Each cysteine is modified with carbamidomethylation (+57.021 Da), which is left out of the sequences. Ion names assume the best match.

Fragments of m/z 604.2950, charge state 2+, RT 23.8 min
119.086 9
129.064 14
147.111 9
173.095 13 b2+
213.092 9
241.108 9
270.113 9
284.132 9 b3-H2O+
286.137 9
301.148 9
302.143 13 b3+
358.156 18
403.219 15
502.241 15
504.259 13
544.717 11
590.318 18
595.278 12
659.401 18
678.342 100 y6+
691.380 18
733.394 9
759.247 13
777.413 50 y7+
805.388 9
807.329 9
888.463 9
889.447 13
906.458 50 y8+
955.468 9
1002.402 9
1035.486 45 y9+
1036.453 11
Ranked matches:
  ATEEVSSEEVK | confident
PTMs: none
Calculated monoisotopic mass: 1206.5616 Da
Bonds covered: 4 of 10
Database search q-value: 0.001
Observed mass: 1206.575 Da
Order taken from the database: A1-T2, S6-K11

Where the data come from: This one is from Arabidopsis thaliana. Proteolysis was carried out with trypsin. The mass spectrometer used for acquisition was TripleTOF 5600.